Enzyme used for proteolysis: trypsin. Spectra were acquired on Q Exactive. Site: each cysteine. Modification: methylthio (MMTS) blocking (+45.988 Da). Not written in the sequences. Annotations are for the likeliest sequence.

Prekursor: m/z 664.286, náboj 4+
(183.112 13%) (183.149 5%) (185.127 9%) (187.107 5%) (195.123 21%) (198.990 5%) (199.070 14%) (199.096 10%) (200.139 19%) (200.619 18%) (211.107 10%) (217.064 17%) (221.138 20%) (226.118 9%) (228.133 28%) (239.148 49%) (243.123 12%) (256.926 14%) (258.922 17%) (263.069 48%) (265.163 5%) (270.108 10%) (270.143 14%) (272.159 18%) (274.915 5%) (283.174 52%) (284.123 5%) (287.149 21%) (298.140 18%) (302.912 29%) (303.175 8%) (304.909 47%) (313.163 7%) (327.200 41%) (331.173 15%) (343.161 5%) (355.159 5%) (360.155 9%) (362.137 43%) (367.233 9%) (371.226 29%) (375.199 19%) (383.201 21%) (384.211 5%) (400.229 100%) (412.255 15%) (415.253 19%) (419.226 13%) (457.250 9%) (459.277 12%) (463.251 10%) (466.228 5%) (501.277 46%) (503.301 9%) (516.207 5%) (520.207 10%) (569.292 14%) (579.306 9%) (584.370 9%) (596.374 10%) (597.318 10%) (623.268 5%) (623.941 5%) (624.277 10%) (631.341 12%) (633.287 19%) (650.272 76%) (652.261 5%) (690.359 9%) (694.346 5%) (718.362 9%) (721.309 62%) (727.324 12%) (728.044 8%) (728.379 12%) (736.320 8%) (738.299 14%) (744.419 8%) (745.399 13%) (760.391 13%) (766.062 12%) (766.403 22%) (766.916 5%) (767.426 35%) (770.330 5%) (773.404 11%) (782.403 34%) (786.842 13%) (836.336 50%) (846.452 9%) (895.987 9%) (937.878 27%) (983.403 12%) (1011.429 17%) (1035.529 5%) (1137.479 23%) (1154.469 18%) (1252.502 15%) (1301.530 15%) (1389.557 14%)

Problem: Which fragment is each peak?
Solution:
| m/z | ion |
|---|---|
| 303.175 | y2 |
| 400.229 | y3 |
| 200.619 | y3^2 |
| 501.277 | y4 |
| 650.272 | y5 |
| 721.309 | y6 |
| 836.336 | y7 |
| 983.403 | y8 |
| 1137.479 | y10 |
| 1252.502 | y11 |
| 1389.557 | y12 |
| 937.878 | y17^2 |
| 263.069 | b2 |
| 362.137 | b3 |
| 520.207 | b5 |
| 633.287 | b6 |
| 383.201 | y3-17 |
| 199.070 | b2-64 |
| 298.140 | b3-64 |
| 569.292 | b6-64 |
| 624.277 | b12-18^2 |
| 270.108 | internal DGP |
| 272.159 | internal TGL |
| 360.155 | internal PFD |
| 371.226 | internal VTGL |
| 375.199 | internal GLFG |
| 419.226 | internal TGLF |

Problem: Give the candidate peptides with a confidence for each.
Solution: M[+15.9949]DVTGLFGGSFHHDGPFDACTPQR
Est. probability: 99%

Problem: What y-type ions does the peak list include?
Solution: y2, y3, y4, y5, y6, y7, y8, y10, y11, y12 and y17.